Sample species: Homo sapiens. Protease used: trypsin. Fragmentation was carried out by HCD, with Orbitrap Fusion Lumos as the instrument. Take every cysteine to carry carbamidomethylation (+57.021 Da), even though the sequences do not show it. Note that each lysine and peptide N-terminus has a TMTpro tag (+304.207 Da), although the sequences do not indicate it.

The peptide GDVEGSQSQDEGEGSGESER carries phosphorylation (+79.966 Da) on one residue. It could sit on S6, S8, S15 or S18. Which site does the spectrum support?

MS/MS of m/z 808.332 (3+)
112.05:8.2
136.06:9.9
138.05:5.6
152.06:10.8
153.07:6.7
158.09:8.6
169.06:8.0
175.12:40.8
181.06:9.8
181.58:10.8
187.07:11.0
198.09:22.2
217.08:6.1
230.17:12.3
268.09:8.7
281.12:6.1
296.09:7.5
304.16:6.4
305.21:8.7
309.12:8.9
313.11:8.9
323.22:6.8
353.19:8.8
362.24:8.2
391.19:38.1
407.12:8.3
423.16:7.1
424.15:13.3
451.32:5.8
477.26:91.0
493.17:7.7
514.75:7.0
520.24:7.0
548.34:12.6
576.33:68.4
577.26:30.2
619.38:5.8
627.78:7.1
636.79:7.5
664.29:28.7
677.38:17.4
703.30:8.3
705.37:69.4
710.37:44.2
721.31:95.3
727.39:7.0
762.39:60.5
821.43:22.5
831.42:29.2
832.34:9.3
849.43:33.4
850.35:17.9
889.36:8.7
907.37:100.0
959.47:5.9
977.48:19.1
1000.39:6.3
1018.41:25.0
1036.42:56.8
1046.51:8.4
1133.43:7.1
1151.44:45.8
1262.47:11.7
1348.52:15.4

The modification is placed on S8, which gives GDVEGSQS(+79.97)QDEGEGSGESER. Looking at b6 at 849.43 and b7 at 977.48, the match is with S8, not with S6. y7 at 721.31, y9 at 907.37 and y10 at 1036.42 can be explained by S8 but not by S15. Localization to S8 is in line with y7 at 721.31, y9 at 907.37 and y10 at 1036.42; localization to S18 is not.

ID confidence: near certain
Fragment ions: 175.12 (y1); 304.16 (y2); 391.19 (y3); 520.24 (y4); 577.26 (y5); 664.29 (y6); 721.31 (y7); 850.35 (y8); 907.37 (y9); 1036.42 (y10); 1151.44 (y11); 362.24 (b1); 477.26 (b2); 576.33 (b3); 705.37 (b4); 762.39 (b5); 849.43 (b6); 977.48 (b7); 158.09 (y1-NH3); 703.30 (y7-H2O); 832.34 (y8-H2O); 889.36 (y9-H2O); 1018.41 (y10-H2O); 1133.43 (y11-H2O); 1262.47 (y12-NH3); 1348.52 (y13-H3PO4); 831.42 (b6-H2O); 959.47 (b7-H2O); 1046.51 (b8-H3PO4); 548.34 (a3); 677.38 (a4); 821.43 (a6); 169.06 (internal EG-H2O); 187.07 (internal EG); 217.08 (internal ES); 305.21 (whole tag)